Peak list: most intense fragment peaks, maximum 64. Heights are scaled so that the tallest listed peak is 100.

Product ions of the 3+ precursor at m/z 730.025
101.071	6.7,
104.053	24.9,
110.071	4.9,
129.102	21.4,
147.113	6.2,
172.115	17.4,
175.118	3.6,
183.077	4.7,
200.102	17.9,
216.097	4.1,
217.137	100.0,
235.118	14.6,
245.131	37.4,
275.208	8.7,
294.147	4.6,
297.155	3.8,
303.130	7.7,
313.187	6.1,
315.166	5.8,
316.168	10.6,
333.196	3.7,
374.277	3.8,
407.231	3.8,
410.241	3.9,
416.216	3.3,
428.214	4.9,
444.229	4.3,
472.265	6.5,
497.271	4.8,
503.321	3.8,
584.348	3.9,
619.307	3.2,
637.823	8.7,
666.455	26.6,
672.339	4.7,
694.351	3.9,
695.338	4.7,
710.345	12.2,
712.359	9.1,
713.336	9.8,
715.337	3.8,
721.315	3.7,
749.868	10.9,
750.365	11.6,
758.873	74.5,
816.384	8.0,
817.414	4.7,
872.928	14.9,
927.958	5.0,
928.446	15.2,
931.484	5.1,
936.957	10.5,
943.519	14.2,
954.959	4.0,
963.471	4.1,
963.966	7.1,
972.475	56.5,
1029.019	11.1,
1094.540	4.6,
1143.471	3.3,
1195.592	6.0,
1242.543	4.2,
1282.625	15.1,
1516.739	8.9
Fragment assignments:
101.07	imm. Q
104.05	imm. M
110.07	imm. H
129.10	y1-H2O
147.11	y1
200.10	int AQ
217.14	a2
235.12	int PH
245.13	b2
275.21	y2
313.19	int LAQ
316.17	b3
374.28	y3
428.21	int AQLD
444.23	b4
503.32	y4
672.34	b6
710.35	y12^2
749.87	y13-H2O^2
750.37	y13-NH3^2
758.87	y13^2
816.38	y14^2
872.93	y15^2
927.96	y16-H2O^2
928.45	y16-NH3^2
931.48	y8
936.96	y16^2
963.47	y17-H2O^2
963.97	y17-NH3^2
972.48	y17^2
1029.02	y18^2
1094.54	precursor^2
1195.59	y10
1282.63	y11
1516.74	y13
Proposed sequence: MLAQLDPHSTYNNAEEVKK (confidence 99%)
Calculated monoisotopic mass: 2187.0630 Da
Matched intensity: 75%
Bond coverage: 14 of 18

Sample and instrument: Pellets and lyophilized supernatants were lysed in SDS/TEAB, reduced with DTT, alkylated with IAA and trypsin-digested on S-Trap columns. 1D nanoLC-MS/MS ran on a 75 cm C18 column with a 140 min gradient on an Orbitrap Exploris 480, top-15 DDA. The protease here was trypsin. Fragmentation: HCD; instrument: Orbitrap Exploris 480.